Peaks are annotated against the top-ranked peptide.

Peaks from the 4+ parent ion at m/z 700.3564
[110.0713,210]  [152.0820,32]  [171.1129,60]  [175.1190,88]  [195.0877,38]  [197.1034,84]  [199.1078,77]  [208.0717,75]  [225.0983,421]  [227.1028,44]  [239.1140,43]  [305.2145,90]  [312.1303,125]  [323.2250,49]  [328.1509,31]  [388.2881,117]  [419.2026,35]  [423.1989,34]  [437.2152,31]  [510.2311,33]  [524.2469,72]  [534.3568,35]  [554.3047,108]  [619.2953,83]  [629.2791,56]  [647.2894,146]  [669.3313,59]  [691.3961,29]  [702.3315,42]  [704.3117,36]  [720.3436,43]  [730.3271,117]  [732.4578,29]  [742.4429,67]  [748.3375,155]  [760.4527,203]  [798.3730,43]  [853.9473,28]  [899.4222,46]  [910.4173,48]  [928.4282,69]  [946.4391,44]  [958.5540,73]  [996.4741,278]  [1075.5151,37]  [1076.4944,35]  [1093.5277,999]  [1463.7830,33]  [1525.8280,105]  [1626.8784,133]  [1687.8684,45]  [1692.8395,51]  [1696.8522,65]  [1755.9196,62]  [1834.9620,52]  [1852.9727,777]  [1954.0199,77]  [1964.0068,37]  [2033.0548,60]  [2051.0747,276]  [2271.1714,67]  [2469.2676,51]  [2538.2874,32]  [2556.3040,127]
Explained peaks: y1 +R (175.1190) | y4 +ELH (554.3047) | y5 +D (669.3313) | y6 +E (798.3730) | y7 +T (899.4222) | y8 +P (996.4741) | y9 +P (1093.5277) | y10 +K(tmtpro) (1525.8280) | y11 +T (1626.8784) | y12 +E (1755.9196) | y13 +P (1852.9727) | y14 +T (1954.0199) | y15 +P (2051.0747) | b2 +SH (225.0983) | b3 +S (312.1303) | b5 +PT (510.2311) | b6 +H (647.2894) | b7 +T (748.3375) | b8(2+) +P (423.1989) | b9 +T (946.4391) | y9-18 (1075.5151) | y9-17 (1076.4944) | y13-18 (1834.9620) | y15-18 (2033.0548) | y17-18 (2271.1714) | y20-18 (2556.3040) | b6-18 (629.2791) | b7-18 (730.3271) | b9-18 (928.4282) | b13-18 (1687.8684) | a2 (197.1034) | a6 (619.2953) | a7 (720.3436) | internal PT-28 (171.1129) | internal PT (199.1078) | internal PE (227.1028) | internal TH (239.1140) | internal TPE (328.1509) | internal PTHT (437.2152) | internal TK(tmtpro) (534.3568) | internal PETK(tmtpro) (760.4527) | internal PTPETK(tmtpro) (958.5540) | imm(H) (110.0713) | tag ion (305.2145)
Candidate: SHSPTHTPTPETK(tmtpro)PPTEDELHR
Assignment confidence: confident, 99%
Chemical formula: C114[13C]7H189N33[15N]2O41; Monoisotopic mass: 2797.3956 Da; Precursor mass error: +0.3 ppm; Intensity explained: 86%; Cleavages seen: 17 of 21; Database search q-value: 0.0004; From protein: Regulator of G-protein signaling 7 (Rgs7, P49803); Neutral mass: 2797.396 Da; Order not fixed by the main ion series: S1-H2, P4-T5, E19-H21

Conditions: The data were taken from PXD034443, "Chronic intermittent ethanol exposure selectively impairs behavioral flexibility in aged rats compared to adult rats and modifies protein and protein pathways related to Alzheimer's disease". Sample from Rattus norvegicus. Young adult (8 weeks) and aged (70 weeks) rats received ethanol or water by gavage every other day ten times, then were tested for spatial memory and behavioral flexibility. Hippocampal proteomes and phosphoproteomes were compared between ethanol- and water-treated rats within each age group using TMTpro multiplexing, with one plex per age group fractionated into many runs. Recorded for this sample: material: hippocampus; time: young adult (8 weeks old at start); tmt mix: ethanol gavage and water gavage rats; fraction: 4. Protease used: trypsin. Note that the instrument was Q Exactive HF.